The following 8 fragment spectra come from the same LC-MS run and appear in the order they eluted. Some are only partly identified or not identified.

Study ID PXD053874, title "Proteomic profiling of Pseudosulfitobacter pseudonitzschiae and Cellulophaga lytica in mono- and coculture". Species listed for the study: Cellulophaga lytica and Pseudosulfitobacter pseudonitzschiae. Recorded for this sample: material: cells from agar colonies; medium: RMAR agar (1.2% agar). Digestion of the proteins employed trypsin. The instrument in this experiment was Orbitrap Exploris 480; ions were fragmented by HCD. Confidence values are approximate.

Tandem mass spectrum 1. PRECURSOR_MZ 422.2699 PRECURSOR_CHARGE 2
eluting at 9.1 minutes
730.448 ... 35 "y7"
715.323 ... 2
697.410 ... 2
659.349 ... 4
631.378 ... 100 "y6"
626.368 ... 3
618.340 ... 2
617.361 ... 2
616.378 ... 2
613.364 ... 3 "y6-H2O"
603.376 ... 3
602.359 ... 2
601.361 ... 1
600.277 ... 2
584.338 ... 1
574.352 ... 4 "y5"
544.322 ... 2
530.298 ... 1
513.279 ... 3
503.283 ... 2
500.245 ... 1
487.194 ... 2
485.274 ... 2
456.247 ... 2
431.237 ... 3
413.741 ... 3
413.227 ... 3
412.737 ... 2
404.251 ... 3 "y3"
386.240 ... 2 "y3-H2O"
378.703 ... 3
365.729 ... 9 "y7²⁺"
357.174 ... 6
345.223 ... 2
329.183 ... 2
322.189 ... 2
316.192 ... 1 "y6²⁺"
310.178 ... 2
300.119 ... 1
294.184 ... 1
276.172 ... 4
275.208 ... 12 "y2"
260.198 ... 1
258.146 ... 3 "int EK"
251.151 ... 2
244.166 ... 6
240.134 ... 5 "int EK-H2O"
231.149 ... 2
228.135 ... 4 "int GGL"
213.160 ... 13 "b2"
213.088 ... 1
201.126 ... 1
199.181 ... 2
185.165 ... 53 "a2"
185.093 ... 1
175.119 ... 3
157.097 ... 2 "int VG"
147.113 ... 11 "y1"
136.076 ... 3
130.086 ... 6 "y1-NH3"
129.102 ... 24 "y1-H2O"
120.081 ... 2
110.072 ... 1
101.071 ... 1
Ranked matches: {"IVGGLEKK": "90%"}

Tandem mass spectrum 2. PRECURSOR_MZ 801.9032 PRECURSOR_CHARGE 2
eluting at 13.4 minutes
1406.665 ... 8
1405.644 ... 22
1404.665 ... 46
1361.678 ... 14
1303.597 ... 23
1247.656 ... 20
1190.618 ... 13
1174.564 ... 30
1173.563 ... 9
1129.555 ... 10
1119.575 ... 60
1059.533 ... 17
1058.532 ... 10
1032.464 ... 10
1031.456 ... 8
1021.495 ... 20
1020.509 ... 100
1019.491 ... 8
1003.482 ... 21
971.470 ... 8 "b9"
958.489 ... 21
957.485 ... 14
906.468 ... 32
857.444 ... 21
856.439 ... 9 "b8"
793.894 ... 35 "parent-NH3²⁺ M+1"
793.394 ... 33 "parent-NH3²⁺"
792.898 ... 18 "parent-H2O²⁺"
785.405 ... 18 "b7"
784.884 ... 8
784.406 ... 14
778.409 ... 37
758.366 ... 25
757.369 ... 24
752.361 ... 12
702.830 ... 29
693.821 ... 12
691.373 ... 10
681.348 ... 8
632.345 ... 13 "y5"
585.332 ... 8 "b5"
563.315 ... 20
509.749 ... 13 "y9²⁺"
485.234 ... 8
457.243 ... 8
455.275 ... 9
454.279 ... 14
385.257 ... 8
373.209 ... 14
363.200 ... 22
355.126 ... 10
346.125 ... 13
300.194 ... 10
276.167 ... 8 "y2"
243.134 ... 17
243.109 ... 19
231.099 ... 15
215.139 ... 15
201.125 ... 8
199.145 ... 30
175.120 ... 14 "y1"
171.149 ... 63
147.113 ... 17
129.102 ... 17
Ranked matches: {"KVEIDAEADAERTR": "65%"}
Another precursor seems to contribute: LENGAVNQSQSLSTR, charge 2, m/z 802.41; its peaks: b2 243.13, y3 363.20, b5 485.23, y5 563.32, y6 691.37, y7 778.41, y8 906.47, y9 1020.51, y10 1119.58, y11 1190.62, y13 1361.68

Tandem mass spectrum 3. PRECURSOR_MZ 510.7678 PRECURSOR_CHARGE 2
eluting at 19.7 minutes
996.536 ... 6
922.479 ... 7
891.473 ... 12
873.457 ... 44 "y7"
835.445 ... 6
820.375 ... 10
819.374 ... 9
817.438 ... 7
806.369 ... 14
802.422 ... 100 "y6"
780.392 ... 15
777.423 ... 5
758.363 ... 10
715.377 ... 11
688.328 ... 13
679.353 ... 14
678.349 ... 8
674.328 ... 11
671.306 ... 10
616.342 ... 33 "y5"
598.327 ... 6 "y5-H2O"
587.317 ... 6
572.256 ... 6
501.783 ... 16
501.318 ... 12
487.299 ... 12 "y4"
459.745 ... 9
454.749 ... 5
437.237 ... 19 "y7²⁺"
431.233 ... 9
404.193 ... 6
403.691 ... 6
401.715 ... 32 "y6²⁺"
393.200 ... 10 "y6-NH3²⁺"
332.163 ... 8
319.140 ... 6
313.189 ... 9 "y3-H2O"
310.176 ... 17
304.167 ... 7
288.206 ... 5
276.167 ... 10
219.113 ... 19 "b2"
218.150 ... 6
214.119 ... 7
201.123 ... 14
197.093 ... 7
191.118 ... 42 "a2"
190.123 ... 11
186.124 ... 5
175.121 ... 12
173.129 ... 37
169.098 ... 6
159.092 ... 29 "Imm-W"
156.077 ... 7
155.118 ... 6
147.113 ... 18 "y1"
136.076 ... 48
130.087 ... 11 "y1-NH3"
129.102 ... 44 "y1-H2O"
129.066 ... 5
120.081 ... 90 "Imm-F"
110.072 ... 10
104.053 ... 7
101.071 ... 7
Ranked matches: {"FAWERPSK": "90%"}

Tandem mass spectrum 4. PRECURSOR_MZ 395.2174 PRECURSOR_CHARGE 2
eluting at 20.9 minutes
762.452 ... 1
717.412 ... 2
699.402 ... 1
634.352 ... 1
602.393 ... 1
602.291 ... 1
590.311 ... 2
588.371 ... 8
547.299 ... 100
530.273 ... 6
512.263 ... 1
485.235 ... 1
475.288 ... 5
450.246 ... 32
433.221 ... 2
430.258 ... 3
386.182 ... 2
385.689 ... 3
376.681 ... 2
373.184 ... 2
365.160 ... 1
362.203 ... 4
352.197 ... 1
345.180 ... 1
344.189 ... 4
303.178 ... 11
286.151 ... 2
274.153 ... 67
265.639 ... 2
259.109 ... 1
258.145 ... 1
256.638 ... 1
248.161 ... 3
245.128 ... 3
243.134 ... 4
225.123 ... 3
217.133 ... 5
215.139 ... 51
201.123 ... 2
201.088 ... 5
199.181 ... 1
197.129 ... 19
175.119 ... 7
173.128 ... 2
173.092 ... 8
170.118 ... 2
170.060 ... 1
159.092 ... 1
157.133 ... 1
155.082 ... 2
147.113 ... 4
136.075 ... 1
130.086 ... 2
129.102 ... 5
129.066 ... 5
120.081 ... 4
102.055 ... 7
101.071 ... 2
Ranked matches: no reliable match

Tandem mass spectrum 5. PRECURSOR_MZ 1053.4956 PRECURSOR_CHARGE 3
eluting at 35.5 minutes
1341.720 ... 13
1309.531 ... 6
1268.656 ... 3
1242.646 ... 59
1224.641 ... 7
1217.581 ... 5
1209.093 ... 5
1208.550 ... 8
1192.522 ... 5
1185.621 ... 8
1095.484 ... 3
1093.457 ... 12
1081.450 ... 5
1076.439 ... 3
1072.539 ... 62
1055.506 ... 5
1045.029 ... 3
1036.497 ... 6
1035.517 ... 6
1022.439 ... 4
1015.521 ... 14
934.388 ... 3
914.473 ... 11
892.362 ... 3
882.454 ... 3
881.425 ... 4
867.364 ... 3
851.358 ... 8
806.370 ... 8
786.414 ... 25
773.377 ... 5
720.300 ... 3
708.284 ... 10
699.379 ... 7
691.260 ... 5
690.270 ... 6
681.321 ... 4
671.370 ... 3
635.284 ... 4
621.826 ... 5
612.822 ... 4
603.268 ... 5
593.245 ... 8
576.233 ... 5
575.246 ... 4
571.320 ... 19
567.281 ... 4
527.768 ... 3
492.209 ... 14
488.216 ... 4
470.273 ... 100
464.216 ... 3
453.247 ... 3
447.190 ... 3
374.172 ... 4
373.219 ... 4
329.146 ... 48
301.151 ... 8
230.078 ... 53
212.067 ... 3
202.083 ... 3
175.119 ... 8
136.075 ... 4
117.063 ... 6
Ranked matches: no peptide assigned

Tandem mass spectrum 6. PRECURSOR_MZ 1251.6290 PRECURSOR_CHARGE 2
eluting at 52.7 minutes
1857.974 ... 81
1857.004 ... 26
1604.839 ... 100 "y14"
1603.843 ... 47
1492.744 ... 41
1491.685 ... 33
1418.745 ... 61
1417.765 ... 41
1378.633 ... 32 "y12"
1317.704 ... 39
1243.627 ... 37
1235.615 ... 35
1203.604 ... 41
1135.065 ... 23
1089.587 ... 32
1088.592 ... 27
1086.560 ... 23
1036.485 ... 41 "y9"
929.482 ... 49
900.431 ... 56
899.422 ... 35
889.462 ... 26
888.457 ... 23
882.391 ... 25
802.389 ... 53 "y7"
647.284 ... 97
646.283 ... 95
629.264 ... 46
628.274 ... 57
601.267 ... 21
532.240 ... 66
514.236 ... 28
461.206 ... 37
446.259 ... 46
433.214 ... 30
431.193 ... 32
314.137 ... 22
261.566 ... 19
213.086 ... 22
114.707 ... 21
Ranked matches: {"AQPSLTNWIIENVSFPNAMVDR": "55%"}

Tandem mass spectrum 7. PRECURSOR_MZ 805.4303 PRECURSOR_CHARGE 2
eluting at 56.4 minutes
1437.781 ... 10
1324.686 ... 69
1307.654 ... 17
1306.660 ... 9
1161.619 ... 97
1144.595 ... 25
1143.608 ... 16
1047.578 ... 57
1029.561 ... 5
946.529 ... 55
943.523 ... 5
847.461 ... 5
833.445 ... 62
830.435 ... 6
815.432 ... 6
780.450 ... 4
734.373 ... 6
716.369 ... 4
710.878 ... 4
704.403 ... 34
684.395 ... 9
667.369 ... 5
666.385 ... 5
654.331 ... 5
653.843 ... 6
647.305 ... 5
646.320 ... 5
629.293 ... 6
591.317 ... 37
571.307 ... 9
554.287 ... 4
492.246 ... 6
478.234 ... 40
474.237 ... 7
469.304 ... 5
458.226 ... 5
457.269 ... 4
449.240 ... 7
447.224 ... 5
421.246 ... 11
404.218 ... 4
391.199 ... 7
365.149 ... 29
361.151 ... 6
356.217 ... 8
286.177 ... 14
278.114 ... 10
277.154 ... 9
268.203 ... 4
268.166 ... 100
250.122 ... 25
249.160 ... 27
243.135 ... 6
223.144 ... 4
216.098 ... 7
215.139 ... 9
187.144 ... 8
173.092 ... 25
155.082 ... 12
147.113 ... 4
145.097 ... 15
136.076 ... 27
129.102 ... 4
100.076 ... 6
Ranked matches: no confident match

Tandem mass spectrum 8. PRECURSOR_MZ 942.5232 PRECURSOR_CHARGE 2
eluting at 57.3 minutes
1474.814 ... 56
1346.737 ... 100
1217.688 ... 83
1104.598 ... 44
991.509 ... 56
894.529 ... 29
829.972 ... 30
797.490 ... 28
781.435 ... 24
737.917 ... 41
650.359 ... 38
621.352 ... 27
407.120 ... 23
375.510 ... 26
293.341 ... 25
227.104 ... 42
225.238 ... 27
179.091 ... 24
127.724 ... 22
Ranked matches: not identified